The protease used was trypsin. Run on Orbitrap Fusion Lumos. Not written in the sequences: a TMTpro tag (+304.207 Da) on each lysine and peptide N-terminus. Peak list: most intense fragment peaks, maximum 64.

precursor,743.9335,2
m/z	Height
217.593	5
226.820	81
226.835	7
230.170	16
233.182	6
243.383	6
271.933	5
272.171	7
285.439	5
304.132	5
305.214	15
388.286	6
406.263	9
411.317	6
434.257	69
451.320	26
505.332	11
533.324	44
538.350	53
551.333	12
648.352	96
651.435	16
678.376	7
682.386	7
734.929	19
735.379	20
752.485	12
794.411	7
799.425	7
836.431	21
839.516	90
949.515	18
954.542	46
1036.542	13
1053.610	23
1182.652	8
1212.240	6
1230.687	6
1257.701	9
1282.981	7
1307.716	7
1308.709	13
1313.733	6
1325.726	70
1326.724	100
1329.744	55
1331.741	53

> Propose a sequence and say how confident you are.
EVN[Deamidated]STISK
Reliability: almost certain, 99%

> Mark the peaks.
{"648.352": "b(3)", "839.516": "y(5)", "434.257": "b(1)", "538.350": "y(2)", "954.542": "y(6)", "533.324": "b(2)", "451.320": "y(1)", "1053.610": "y(7)", "836.431": "b(5)", "735.379": "b(4)", "734.929": "p-H2O++", "949.515": "b(6)", "651.435": "y(3)", "305.214": "intact tag", "1036.542": "b(7)", "752.485": "y(4)", "505.332": "a(2)", "406.263": "a(1)"}

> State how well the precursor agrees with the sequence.
That is an error of -0.8 ppm, since the calculated m/z is 743.9341.

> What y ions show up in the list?
y1, y2, y3, y4, y5, y6 and y7.

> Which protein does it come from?
Putative actin-binding protein (Bd0697, Q6MPZ1), residues 89 to 96.